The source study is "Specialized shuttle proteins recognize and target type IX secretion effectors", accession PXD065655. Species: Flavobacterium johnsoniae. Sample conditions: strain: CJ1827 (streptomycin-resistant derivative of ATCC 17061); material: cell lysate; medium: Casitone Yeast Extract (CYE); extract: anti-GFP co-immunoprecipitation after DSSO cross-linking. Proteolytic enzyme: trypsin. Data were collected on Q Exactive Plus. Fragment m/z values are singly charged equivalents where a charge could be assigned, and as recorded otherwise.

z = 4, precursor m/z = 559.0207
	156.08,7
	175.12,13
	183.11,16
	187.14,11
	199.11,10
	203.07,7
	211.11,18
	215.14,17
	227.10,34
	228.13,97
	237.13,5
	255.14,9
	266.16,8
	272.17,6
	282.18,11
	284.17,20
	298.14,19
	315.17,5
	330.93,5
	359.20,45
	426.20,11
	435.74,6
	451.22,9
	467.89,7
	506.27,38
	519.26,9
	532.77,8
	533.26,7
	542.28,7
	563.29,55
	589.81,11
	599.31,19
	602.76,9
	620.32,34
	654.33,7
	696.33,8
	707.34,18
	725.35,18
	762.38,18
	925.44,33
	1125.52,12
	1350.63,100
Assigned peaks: 175.12 is y1, 272.17 is y2, 359.20 is y3, 506.27 is y4, 563.29 is y5, 620.32 is y6, 707.34 is y7, 255.14 is y2-NH3, 532.77 is b9-H2O(2+), 533.26 is b9-NH3(2+), 589.81 is b10-NH3(2+), 654.33 is b11-NH3(2+)
Best hit: QNKENHIFALESDSGGFSPR (confidence 0.90)
Precursor error: -1.0 ppm; Intensity explained: 31%; Backbone bonds with an ion: 7 of 19; Protein: Carboxypeptidase Q (SAMN05444388_10457, A0A1M5M5Z8); Residues: 342-361; Organism: Flavobacterium johnsoniae; Precursor neutral mass: 2232.054 Da; Order not fixed by the main ion series: Q1-D13